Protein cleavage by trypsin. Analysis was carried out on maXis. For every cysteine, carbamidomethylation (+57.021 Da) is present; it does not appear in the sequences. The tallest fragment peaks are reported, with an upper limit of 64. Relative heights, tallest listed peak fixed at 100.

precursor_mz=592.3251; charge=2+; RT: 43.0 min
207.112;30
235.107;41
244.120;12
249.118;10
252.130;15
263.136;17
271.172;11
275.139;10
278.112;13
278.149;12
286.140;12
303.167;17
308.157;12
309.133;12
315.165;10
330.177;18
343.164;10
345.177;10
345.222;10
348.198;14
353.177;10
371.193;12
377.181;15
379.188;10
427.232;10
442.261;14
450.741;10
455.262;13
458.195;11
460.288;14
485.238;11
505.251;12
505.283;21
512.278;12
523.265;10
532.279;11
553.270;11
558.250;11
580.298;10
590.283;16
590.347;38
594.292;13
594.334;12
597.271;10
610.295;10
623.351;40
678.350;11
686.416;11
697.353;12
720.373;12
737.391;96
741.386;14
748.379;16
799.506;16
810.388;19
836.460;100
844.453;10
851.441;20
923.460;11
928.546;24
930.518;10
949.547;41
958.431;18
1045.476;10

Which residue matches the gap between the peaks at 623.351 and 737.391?
The gap amounts to 114.040; the matching residue is asparagine (N) at residue mass 114.043.

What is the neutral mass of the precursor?
From (m/z − 1.00728) × 2 we get 1182.636 Da.

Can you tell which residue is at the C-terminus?
R = arginine.

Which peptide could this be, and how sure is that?
1. AYIVNYLATR (0.99)

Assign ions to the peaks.
460.288: y_4 | 623.351: y_5 | 737.391: y_6 | 836.460: y_7 | 949.547: y_8 | 235.107: b_2 | 348.198: b_3 | 720.373: y_6-NH3 | 330.177: b_3-H2O | 207.112: a_2 | 377.181: internal-VNY

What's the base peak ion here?
mz=836.460; ion=y_7; description=the last 7 residues (VNYLATR), charge 1+

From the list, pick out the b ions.
b2 and b3.